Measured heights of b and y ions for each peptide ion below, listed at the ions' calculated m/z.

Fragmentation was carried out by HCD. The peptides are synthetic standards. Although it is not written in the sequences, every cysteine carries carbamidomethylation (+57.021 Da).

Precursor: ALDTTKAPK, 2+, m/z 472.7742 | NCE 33
147.113 : 30 [y1]
185.128 : 32 [b2]
244.166 : 25 [y2]
300.155 : 7 [b3]
315.203 : 14 [y3]
323.200 : 8 [y6++]
380.714 : 20 [y7++]
437.256 : 15 [y8++]
443.298 : 5 [y4]
544.345 : 12 [y5]
645.393 : 27 [y6]
701.383 : 7 [b7]
760.420 : 100 [y7]

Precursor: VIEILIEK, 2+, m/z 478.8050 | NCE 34
147.113 : 14 [y1]
213.160 : 35 [b2]
276.155 : 35 [y2]
342.202 : 8 [b3]
389.239 : 40 [y3]
455.286 : 3 [b4]
502.324 : 35 [y4]
615.408 : 27 [y5]
744.450 : 100 [y6]
857.534 : 25 [y7]

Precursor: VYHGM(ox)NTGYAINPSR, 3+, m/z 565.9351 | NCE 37
175.119 : 29 [y1]
180.106 : 6 [y3++]
237.127 : 2 [y4++]
262.151 : 5 [y2]
263.139 : 3 [b2]
359.204 : 67 [y3]
359.652 : 2 [b6++]
400.198 : 15 [b3]
410.176 : 3 [b7++]
438.687 : 3 [b8++]
457.219 : 12 [b4]
473.247 : 100 [y4]
586.331 : 73 [y5]
604.255 : 8 [b5]
657.368 : 77 [y6]
718.298 : 9 [b6]
819.345 : 3 [b7]
820.431 : 24 [y7]
876.367 : 31 [b8]
877.453 : 23 [y8]
978.500 : 2 [y9]
1039.430 : 13 [b9]
1110.467 : 10 [b10]

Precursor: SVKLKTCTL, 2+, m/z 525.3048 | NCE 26
132.102 : 6 [y1]
187.108 : 29 [b2]
233.150 : 12 [y2]
315.203 : 5 [b3]
393.180 : 5 [y3]
409.234 : 4 [b7++]
428.287 : 16 [b4]
432.255 : 100 [y7++]
459.758 : 19 [b8++]
481.789 : 8 [y8++]
494.228 : 9 [y4]
556.382 : 8 [b5]
622.323 : 26 [y5]
657.429 : 5 [b6]
735.407 : 61 [y6]
817.460 : 7 [b7]
863.502 : 67 [y7]
918.508 : 3 [b8]

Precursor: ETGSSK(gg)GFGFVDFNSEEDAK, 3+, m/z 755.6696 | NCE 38
147.113 : 37 [y1]
218.150 : 77 [y2]
231.098 : 21 [b2]
333.177 : 50 [y3]
462.219 : 67 [y4]
591.262 : 49 [y5]
678.294 : 87 [y6]
679.299 : 19 [y12++]
792.337 : 75 [y7]
939.405 : 61 [y8]
965.432 : 8 [b9]
1054.432 : 100 [y9]
1112.501 : 11 [b10]
1153.501 : 31 [y10]
1357.591 : 10 [y12]

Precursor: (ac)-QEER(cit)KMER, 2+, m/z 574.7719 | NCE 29
175.119 : 30 [y1]
300.119 : 21 [b2]
304.162 : 24 [y2]
360.695 : 5 [y5++]
425.216 : 14 [y6++]
429.162 : 20 [b3]
435.202 : 43 [y3]
489.737 : 31 [y7++]
563.297 : 100 [y4]
720.382 : 20 [y5]
849.425 : 21 [y6]
974.425 : 4 [b7]
978.467 : 49 [y7]

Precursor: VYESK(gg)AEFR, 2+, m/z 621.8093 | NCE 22
175.119 : 10 [y1]
263.139 : 53 [b2]
322.187 : 22 [y2]
382.706 : 1 [y5++]
392.182 : 22 [b3]
426.222 : 5 [y6++]
451.230 : 14 [y3]
479.214 : 5 [b4]
490.743 : 37 [y7++]
522.267 : 30 [y4]
572.275 : 68 [y8++]
721.352 : 12 [b5]
764.405 : 14 [y5]
792.389 : 9 [b6]
851.437 : 58 [y6]
921.431 : 13 [b7]
980.480 : 100 [y7]
1068.500 : 6 [b8]
1143.543 : 9 [y8]

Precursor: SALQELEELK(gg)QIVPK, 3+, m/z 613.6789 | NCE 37
147.113 : 13 [y1]
159.076 : 23 [b2]
244.166 : 100 [y2]
272.160 : 6 [b3]
343.234 : 16 [y3]
400.219 : 2 [b4]
456.318 : 3 [y4]
529.262 : 3 [b5]
584.377 : 12 [y5]
771.388 : 1 [b7]
826.515 : 13 [y6]
900.431 : 2 [b8]
939.599 : 6 [y7]
1013.515 : 2 [b9]
1068.641 : 7 [y8]
1197.684 : 7 [y9]
1310.768 : 5 [y10]
1439.810 : 2 [y11]

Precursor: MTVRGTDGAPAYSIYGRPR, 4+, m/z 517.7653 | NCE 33
175.119 : 6 [y1]
233.095 : 2 [b2]
272.172 : 4 [y2]
332.164 : 3 [b3]
381.224 : 3 [y6++]
393.880 : 47 [y10+++]
409.695 : 3 [b8++]
424.741 : 8 [y7++]
485.294 : 2 [y4]
506.272 : 39 [y8++]
541.791 : 45 [y9++]
579.632 : 2 [y16+++]
590.317 : 100 [y10++]
612.655 : 21 [y17+++]
646.334 : 51 [b6]
648.358 : 8 [y5]
654.346 : 11 [y12++]
761.361 : 6 [b7]
790.894 : 3 [y15++]
818.383 : 29 [b8]
848.474 : 4 [y7]
889.420 : 25 [b9]

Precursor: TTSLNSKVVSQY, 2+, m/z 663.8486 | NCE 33
182.081 : 68 [y1]
203.103 : 100 [b2]
290.135 : 24 [b3]
310.140 : 24 [y2]
366.698 : 1 [b7++]
397.172 : 24 [y3]
403.219 : 8 [b4]
465.766 : 2 [b9++]
496.240 : 7 [y4]
517.262 : 11 [b5]
604.294 : 13 [b6]
613.325 : 2 [y11++]
723.404 : 20 [y6]
732.389 : 22 [b7]
810.436 : 31 [y7]
831.457 : 71 [b8]
924.479 : 51 [y8]
930.525 : 48 [b9]
1017.557 : 14 [b10]
1037.563 : 16 [y9]
1124.595 : 36 [y10]
1145.616 : 5 [b11]

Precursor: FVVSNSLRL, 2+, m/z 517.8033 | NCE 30
247.144 : 45 [b2]
288.203 : 7 [y2]
346.213 : 3 [b3]
394.735 : 2 [y7++]
401.287 : 2 [y3]
488.319 : 5 [y4]
602.362 : 10 [y5]
689.394 : 53 [y6]
788.462 : 100 [y7]
887.531 : 6 [y8]